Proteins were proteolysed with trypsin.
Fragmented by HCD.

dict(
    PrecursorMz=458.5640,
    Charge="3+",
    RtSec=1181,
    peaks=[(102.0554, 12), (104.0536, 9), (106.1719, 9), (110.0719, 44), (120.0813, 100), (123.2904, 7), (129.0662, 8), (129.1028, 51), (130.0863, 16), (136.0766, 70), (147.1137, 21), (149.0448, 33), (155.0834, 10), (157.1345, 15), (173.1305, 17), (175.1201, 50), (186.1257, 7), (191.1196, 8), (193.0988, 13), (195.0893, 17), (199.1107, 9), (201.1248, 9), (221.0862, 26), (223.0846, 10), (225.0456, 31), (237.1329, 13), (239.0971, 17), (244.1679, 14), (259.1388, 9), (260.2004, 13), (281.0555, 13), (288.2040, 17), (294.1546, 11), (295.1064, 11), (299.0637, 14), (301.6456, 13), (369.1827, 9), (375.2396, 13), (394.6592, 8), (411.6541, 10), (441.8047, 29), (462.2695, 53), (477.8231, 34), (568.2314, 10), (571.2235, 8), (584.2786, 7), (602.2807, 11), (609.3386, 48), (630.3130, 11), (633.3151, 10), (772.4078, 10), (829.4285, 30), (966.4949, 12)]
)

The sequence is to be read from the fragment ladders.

Converting the precursor at m/z 458.5640 (3+) to neutral mass gives 1372.670 Da.

The y series is read from the C-terminus and starts from water plus a proton (19.018):
y1 175.1201: +156.1023 = R
y2 288.2040: +113.0839 = L/I
y3 375.2396: +87.0356 = S
y4 462.2695: +87.0299 = S
y5 609.3386: +147.0691 = F
y6 772.4078: +163.0692 = Y
y7 829.4285: +57.0207 = G
y8 966.4949: +137.0664 = H
The whole peptide (MH+) lies 407.18 above the last y ion, matching a gap that this step does not resolve

Together the steps give [gap 407.18]HGYFSSLR, with each open stretch written as its mass. Each L may be isoleucine.

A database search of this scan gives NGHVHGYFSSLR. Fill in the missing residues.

407.18: NGHV, 407.192 by calculation
Peptide mass: 1372.664 Da (calculated).

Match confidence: 99%
Fragment matches: 175.12: y1; 288.20: y2; 375.24: y3; 462.27: y4; 609.34: y5; 772.41: y6; 829.43: y7; 966.49: y8; 630.31: y11(2+); 602.28: b6; 301.65: b6(2+); 584.28: b6-18; 173.13: int SL-28; 195.09: int GH; 201.12: int SL; 110.07: H immonium; 120.08: F immonium; 136.08: Y immonium